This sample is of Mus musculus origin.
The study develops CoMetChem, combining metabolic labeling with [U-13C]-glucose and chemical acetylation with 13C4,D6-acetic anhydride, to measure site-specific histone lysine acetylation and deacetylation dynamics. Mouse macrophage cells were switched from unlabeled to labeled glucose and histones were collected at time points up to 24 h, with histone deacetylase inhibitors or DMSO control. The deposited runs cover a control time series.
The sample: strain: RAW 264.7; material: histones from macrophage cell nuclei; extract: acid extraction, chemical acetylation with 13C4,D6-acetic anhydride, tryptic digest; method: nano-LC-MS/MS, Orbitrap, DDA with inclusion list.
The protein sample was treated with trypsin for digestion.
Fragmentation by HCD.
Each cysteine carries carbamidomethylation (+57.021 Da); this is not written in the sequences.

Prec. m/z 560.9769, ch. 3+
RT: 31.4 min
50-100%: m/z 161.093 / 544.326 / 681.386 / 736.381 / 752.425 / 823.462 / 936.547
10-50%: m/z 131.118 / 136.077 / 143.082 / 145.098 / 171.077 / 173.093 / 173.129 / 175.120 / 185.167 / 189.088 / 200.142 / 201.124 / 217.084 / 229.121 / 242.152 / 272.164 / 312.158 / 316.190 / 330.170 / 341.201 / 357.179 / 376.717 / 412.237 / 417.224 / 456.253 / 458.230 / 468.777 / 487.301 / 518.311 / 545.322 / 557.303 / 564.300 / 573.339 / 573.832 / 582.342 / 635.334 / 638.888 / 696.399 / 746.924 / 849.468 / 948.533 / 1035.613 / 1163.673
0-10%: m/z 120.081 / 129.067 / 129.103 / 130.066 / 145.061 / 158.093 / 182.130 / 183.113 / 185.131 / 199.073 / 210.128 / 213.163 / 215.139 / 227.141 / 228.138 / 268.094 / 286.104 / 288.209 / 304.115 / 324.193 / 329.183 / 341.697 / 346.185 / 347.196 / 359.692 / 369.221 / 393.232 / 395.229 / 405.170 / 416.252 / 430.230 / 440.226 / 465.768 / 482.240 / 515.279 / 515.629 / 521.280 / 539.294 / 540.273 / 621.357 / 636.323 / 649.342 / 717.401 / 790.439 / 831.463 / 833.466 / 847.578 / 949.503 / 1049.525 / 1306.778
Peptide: TSTDLQVLAAHGAQIR
Chance of being right: 99%
Mods: none | Formula: C71H121N23O24 | Precursor error: +8.0 ppm | Matched intensity: 65% | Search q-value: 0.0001 | Protein match: 5'-3' exonuclease PLD4 (Pld4, Q8BG07) | Neutral mass: 1679.909 Da
Identified fragments: {"y1": 175.120, "y2": 288.209, "y4": 487.301, "y5": 544.326, "y6": 681.386, "y6(2+)": 341.201, "y7": 752.425, "y7(2+)": 376.717, "y8": 823.462, "y8(2+)": 412.237, "y9": 936.547, "y9(2+)": 468.777, "y10": 1035.613, "y10(2+)": 518.311, "y11": 1163.673, "y11(2+)": 582.342, "y12(2+)": 638.888, "y13(2+)": 696.399, "y14(2+)": 746.924, "y15(2+)": 790.439, "b2": 189.088, "b4": 405.170, "y1-NH3": 158.093, "y11-NH3(2+)": 573.832, "b2-H2O": 171.077, "a2": 161.093, "internal GA": 129.067, "internal AA": 143.082, "internal LA": 185.131, "internal VL-CO": 185.167, "internal TD-H2O": 199.073, "internal QV-CO": 200.142, "internal DL-CO": 201.124, "internal VL": 213.163, "internal TD": 217.084, "internal QV": 228.138, "internal DL": 229.121, "internal LQ": 242.152, "internal STD-H2O": 286.104, "internal STD": 304.115, "internal TDL-H2O": 312.158, "internal TDL": 330.170, "internal DLQ": 357.179, "internal LAAH": 393.232, "internal DLQV": 456.253, "internal TDLQ": 458.230}